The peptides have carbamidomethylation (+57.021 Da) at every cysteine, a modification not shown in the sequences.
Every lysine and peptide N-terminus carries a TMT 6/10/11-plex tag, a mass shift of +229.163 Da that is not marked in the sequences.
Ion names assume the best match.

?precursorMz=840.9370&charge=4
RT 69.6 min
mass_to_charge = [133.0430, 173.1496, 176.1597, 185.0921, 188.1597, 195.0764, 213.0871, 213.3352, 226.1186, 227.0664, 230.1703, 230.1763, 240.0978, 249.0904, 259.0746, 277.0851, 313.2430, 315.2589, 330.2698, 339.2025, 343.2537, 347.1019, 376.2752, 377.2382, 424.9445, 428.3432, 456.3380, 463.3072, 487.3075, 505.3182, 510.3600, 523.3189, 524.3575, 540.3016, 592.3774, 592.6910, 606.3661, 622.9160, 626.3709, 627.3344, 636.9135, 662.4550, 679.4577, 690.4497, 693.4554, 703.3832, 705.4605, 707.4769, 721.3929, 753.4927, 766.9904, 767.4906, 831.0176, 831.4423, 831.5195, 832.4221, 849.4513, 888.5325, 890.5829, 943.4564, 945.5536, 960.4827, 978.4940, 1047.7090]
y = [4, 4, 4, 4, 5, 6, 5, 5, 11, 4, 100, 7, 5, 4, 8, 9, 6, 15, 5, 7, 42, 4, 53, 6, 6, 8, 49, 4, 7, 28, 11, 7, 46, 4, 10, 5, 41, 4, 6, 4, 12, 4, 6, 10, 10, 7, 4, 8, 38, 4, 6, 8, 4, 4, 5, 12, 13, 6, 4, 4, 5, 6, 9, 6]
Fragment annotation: 376.28 y1 +K | 505.32 y2 +E | 606.37 y3 +T | 721.39 y4 +D | 849.45 y5 +Q | 978.49 y6 +E | 343.25 b1 +L | 456.34 b2 +L | 690.45 b4 +PH | 1047.71 b5 +K | 524.36 b5^2 | 636.91 b7^2 +PQ | 424.94 b7^3 | 693.46 b8^2 +L | 766.99 b9^2 +F | 831.02 b10^2 +Q | 888.53 b11^2 +D | 592.69 b11^3 | 945.55 b12^2 +N | 487.31 y2-H2O | 703.38 y4-H2O | 831.44 y5-H2O | 832.42 y5-NH3 | 960.48 y6-H2O | 315.26 a1 | 428.34 a2 | 662.46 a4 | 226.12 int(PQ) | 249.09 int(EM[Oxidation]-CO) | 259.07 int(EM[Oxidation]-H2O) | 277.09 int(EM[Oxidation]) | 339.20 int(PQL) | 347.10 int(CGE) | 592.38 int(PHK) | 705.46 int(LPHK) | 133.04 imm. C(cam) | 230.17 cleaved tag | 767.49 b9^2 13C | 831.52 b10^2 13C
Proposed peptide: LLPHKPQLFQDNCGEM[Oxidation]EQDTEK
Probability: 99%
Monoisotopic mass: 3359.7098 Da | Share of listed intensity explained: 83% | Cleavages seen: 16 of 21 | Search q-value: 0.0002 | Protein match: Endonuclease domain-containing 1 protein (Endod1, Q8C522) | Residues: 257-278 | Neutral mass: 3359.719 Da

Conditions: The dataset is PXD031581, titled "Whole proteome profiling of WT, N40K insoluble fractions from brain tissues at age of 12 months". Sampled organism(s): Mus musculus. Sample details: run type: fraction series; material: hippocampus; time: 12 months of age; extract: RIPA-insoluble fraction (8 M urea, 2% SDS); tmt mix: wild type and N40K transgenic; fraction: 25. Proteins were digested with trypsin. Which instrument and fragmentation? Q Exactive HF and HCD.